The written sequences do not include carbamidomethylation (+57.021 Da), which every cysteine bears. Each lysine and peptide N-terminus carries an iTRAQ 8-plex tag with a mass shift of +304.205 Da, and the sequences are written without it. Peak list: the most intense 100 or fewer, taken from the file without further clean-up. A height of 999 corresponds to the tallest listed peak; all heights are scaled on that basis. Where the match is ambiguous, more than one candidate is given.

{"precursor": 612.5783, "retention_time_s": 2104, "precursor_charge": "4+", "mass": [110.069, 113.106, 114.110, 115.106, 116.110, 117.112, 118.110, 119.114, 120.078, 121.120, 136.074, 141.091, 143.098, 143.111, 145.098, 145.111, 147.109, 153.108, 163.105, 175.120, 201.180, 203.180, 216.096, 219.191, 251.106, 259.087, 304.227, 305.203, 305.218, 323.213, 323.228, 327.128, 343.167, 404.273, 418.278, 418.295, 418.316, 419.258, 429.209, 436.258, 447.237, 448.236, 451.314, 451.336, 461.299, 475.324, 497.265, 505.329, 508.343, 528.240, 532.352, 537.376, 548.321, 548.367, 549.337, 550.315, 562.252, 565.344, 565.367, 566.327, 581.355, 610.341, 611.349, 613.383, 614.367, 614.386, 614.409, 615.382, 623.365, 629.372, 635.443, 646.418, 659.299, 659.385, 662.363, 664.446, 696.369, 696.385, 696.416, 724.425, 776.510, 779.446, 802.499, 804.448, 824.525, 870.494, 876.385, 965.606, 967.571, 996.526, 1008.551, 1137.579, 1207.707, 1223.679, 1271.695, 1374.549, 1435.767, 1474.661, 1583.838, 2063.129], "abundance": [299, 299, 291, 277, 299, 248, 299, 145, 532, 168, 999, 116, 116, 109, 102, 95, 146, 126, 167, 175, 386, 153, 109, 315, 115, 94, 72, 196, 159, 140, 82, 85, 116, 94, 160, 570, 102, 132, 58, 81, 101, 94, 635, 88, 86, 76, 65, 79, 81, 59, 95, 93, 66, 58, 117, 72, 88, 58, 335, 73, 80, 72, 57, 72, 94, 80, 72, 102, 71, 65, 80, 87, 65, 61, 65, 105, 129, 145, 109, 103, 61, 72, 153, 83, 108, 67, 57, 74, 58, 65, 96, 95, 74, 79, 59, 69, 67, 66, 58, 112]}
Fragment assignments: 451.314 y1 +K; 614.386 y2 +Y; 824.525 y4 +PL; 548.321 y7^2+ +VDG; 1223.679 y8 +Q; 418.295 b1 +L; 565.367 b2 +F; 664.446 b3 +V; 779.446 b4 +D; 1008.551 b6 +DN; 1137.579 b7 +E; 646.418 b3-H2O; 537.376 a2; 136.074 imm(Y); 113.106 reporter ion; 114.110 reporter ion; 115.106 reporter ion; 116.110 reporter ion; 117.112 reporter ion; 118.110 reporter ion; 119.114 reporter ion; 121.120 reporter ion
Best hit: LFVDDNESQVDGPLYK (confidence 0.99)
PTMs: only the fixed ones | Molecular formula: C96[13C]14H171N25[15N]2O35 | Mass error: -0.0 ppm | Share of listed intensity explained: 39% | Measured neutral mass: 2446.284 Da

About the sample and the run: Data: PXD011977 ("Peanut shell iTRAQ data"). The material is from Arachis hypogaea. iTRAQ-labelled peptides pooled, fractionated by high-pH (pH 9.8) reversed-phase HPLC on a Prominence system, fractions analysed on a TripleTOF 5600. Recorded for this sample: run type: fraction series; material: shell; extract: high-pH reversed-phase peptide fraction; itraq channels: mixed treatment conditions. Protease used: trypsin. Spectra from TripleTOF 5600.